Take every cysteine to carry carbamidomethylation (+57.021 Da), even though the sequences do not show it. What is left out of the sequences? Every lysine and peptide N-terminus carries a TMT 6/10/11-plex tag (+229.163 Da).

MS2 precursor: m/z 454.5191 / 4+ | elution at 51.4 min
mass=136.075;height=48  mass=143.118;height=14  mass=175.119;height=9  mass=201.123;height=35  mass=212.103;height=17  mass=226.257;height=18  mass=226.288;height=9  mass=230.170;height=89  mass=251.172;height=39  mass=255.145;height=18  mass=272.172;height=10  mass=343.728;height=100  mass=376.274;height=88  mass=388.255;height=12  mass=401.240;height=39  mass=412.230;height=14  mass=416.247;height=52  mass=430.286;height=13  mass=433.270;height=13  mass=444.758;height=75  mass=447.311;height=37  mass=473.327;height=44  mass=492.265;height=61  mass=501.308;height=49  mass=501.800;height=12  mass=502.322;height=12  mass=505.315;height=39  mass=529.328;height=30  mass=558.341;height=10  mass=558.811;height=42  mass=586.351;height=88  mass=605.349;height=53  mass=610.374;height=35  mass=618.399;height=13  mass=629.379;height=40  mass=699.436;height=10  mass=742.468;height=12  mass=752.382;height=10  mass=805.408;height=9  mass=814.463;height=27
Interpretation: WIGLDLSN[Deamidated]GKPR 0.98
Molecular formula: C77[13C]8H137N19[15N]2O22; Calculated monoisotopic mass: 1814.0456 Da; Matched intensity: 47%; Cleavages seen: 10 of 11; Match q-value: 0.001; Protein's organism: Homo sapiens; Precursor neutral mass: 1814.047 Da
Fragment assignments:
mass=136.075;height=48 [n/a]  mass=143.118;height=14 [n/a]  mass=175.119;height=9 [y1]  mass=201.123;height=35 [internal LS]  mass=212.103;height=17 [n/a]  mass=226.257;height=18 [n/a]  mass=226.288;height=9 [n/a]  mass=230.170;height=89 [whole tag]  mass=251.172;height=39 [n/a]  mass=255.145;height=18 [y2-NH3]  mass=272.172;height=10 [y2]  mass=343.728;height=100 [y4++]  mass=376.274;height=88 [n/a]  mass=388.255;height=12 [a1]  mass=401.240;height=39 [y5++]  mass=412.230;height=14 [n/a]  mass=416.247;height=52 [b1]  mass=430.286;height=13 [n/a]  mass=433.270;height=13 [n/a]  mass=444.758;height=75 [y6++]  mass=447.311;height=37 [n/a]  mass=473.327;height=44 [n/a]  mass=492.265;height=61 [n/a]  mass=501.308;height=49 [n/a]  mass=501.800;height=12 [n/a]  mass=502.322;height=12 [n/a]  mass=505.315;height=39 [n/a]  mass=529.328;height=30 [b2]  mass=558.341;height=10 [n/a]  mass=558.811;height=42 [y8++]  mass=586.351;height=88 [b3]  mass=605.349;height=53 [n/a]  mass=610.374;height=35 [n/a]  mass=618.399;height=13 [n/a]  mass=629.379;height=40 [n/a]  mass=699.436;height=10 [b4]  mass=742.468;height=12 [n/a]  mass=752.382;height=10 [n/a]  mass=805.408;height=9 [n/a]  mass=814.463;height=27 [b5]

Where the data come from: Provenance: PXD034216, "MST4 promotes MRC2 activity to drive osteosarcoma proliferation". The sample is from Homo sapiens. Sample conditions: strain: SaOS-2; material: osteosarcoma cells; tmt mix: MST4 overexpression and empty vector control, three replicates each. Enzymatic digestion was performed using trypsin. Note that the data were acquired on Orbitrap Fusion with HCD fragmentation.